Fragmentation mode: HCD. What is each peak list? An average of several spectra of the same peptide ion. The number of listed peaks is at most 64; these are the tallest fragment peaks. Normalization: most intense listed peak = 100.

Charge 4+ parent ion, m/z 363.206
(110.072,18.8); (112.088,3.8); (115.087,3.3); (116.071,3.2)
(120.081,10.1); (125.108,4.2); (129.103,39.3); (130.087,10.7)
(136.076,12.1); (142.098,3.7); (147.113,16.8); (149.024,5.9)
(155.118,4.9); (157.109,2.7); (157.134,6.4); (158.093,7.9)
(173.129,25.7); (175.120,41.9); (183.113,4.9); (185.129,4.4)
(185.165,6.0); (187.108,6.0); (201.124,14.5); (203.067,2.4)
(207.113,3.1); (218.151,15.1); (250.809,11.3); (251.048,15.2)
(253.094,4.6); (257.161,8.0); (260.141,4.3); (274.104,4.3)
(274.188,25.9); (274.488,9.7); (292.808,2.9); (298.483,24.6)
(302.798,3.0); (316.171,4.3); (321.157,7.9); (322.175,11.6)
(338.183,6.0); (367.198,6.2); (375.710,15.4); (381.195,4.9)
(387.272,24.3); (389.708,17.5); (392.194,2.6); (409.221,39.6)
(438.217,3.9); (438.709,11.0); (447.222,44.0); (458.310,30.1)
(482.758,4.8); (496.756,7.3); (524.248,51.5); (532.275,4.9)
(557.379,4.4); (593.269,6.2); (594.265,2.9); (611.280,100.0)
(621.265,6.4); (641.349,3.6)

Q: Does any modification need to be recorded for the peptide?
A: The answer is no.

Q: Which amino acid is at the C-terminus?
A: The residue is arginine (R).

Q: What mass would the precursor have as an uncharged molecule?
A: Taking the proton mass 1.00728 off the m/z and then multiplying by 4 gives 1448.795 Da.

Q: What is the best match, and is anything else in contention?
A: RKNNQHDVAIVR
Est. probability: 0.99

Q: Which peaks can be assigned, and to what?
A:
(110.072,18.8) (imm H); (112.088,3.8) (imm R-NH3); (115.087,3.3) (?); (116.071,3.2) (?)
(120.081,10.1) (?); (125.108,4.2) (?); (129.103,39.3) (?); (130.087,10.7) (?)
(136.076,12.1) (?); (142.098,3.7) (?); (147.113,16.8) (?); (149.024,5.9) (?)
(155.118,4.9) (?); (157.109,2.7) (y1-H2O); (157.134,6.4) (?); (158.093,7.9) (y1-NH3)
(173.129,25.7) (?); (175.120,41.9) (y1); (183.113,4.9) (?); (185.129,4.4) (?)
(185.165,6.0) (?); (187.108,6.0) (?); (201.124,14.5) (?); (203.067,2.4) (?)
(207.113,3.1) (?); (218.151,15.1) (?); (250.809,11.3) (?); (251.048,15.2) (?)
(253.094,4.6) (?); (257.161,8.0) (y2-NH3); (260.141,4.3) (b6(3+)); (274.104,4.3) (?)
(274.188,25.9) (y2); (274.488,9.7) (?); (292.808,2.9) (?); (298.483,24.6) (b7(3+))
(302.798,3.0) (?); (316.171,4.3) (?); (321.157,7.9) (?); (322.175,11.6) (?)
(338.183,6.0) (?); (367.198,6.2) (?); (375.710,15.4) (?); (381.195,4.9) (b6-NH3(2+))
(387.272,24.3) (y3); (389.708,17.5) (b6(2+)); (392.194,2.6) (?); (409.221,39.6) (?)
(438.217,3.9) (b7-H2O(2+)); (438.709,11.0) (b7-NH3(2+)); (447.222,44.0) (b7(2+)); (458.310,30.1) (y4)
(482.758,4.8) (?); (496.756,7.3) (b8(2+)); (524.248,51.5) (?); (532.275,4.9) (b9(2+))
(557.379,4.4) (y5); (593.269,6.2) (?); (594.265,2.9) (?); (611.280,100.0) (?)
(621.265,6.4) (?); (641.349,3.6) (b5)

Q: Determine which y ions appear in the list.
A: y1, y2, y3, y4 and y5.

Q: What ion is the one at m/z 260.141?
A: Peak at m/z 260.141, assigned b6(3+): the first 6 residues (RKNNQH), charge 3+.